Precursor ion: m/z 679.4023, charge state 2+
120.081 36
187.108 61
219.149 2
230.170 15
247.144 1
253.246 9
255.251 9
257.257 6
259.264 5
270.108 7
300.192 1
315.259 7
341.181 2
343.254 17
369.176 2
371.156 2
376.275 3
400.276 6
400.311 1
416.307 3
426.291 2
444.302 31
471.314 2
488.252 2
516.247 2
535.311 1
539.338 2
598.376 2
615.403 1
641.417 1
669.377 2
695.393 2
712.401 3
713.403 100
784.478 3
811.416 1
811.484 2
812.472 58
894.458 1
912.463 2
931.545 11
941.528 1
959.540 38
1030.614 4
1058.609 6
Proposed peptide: [TMT6plex]-LTPGDVFVIPA, almost certain
Elemental formula: C62[13C]4H105N12[15N]O17
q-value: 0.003
Termini: one end was not made by the enzyme
Assigned peaks:
| m/z | ion |
|---|---|
| 713.403 | b5 |
| 187.108 | y2 |
| 812.472 | b6 |
| 959.540 | b7 |
| 120.081 | Imm-F |
| 444.302 | b2 |
| 343.254 | b1 |
| 230.170 | cleaved tag |
| 931.545 | a7 |
| 270.108 | int(PGD) |
| 315.259 | a1 |
| 1058.609 | b8 |
| 1030.614 | a8 |
| 416.307 | a2 |
| 784.478 | a6 |
| 369.176 | int(PGDV) |
| 219.149 | int(VF-CO) |
| 598.376 | b4 |
| 426.291 | b2-H2O |
| 516.247 | int(PGDVF) |
| 695.393 | b5-H2O |
| 371.156 | int(TPGD) |
| 247.144 | int(VF) |
| 300.192 | y3 |
| 941.528 | b7-H2O |

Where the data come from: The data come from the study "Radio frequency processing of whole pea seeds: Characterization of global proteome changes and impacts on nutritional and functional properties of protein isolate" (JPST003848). Source organism: Lathyrus oleraceus subsp. oleraceus. The enzyme used for digestion was trypsin. MS/MS acquired on Q Exactive.